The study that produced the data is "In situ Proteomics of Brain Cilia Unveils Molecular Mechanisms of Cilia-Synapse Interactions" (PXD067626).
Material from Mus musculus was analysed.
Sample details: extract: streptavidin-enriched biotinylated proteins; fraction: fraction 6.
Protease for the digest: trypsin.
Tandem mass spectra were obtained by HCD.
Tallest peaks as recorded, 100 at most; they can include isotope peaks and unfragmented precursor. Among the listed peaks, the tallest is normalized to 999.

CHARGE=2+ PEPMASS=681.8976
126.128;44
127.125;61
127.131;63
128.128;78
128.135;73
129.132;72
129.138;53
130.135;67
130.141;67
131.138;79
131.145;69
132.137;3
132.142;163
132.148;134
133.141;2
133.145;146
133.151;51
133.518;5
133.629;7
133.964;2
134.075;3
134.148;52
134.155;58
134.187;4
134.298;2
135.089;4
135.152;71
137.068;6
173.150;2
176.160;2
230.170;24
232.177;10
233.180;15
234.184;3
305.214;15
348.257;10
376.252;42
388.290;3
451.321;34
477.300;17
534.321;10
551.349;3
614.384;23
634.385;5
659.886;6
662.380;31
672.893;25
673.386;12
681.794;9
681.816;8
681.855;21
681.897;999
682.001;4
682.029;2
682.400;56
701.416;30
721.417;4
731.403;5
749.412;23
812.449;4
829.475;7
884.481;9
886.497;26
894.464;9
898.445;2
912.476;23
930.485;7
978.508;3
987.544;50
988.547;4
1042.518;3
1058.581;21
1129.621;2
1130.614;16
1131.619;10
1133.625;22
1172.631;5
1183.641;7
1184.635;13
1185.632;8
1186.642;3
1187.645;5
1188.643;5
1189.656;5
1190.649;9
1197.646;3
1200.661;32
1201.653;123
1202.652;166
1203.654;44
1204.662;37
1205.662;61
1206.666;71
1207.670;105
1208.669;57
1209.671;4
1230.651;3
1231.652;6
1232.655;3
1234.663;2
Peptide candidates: {"(tmtpro)-ATGQSYK(tmtpro)": "very strong"}
Modified residues: a TMTpro tag on the N-terminus and a TMTpro tag on K7; Molecular formula: C48[13C]14H101N11[15N]4O18; Calculated monoisotopic mass: 1361.7800 Da; Explained intensity: 74%; Cleavages seen: 6 of 6; Source protein: Calcium-dependent secretion activator 2 (Cadps2, Q8BYR5); Position in protein: 592-598; Organism: Mus musculus; Observed mass: 1361.781 Da
Ions assigned:
- y1, 451.32
- y2, 614.38
- y3, 701.42
- y4, 829.48
- y5, 886.50
- y6, 987.54
- b1, 376.25
- b2, 477.30
- b3, 534.32
- b4, 662.38
- b5, 749.41
- b6, 912.48
- y4-NH3, 812.45
- b5-H2O, 731.40
- b6-H2O, 894.46
- a1, 348.26
- a4, 634.39
- a5, 721.42
- a6, 884.48
- precursor-H2O 2+, 672.89
- precursor-NH3 2+, 673.39
- precursor 2+, 681.90
- intact tag, 305.21
- reporter, 126.13
- reporter, 127.13
- reporter, 127.13
- reporter, 128.13
- reporter, 128.14
- reporter, 129.13
- reporter, 129.14
- reporter, 130.14
- reporter, 130.14
- reporter, 131.14
- reporter, 131.15
- reporter, 132.14
- reporter, 132.14
- reporter, 132.15
- reporter, 133.14
- reporter, 133.15
- reporter, 133.15
- reporter, 134.15
- reporter, 134.16
- reporter, 135.15
- precursor 2+ isotope, 682.40
- y6 isotope, 988.55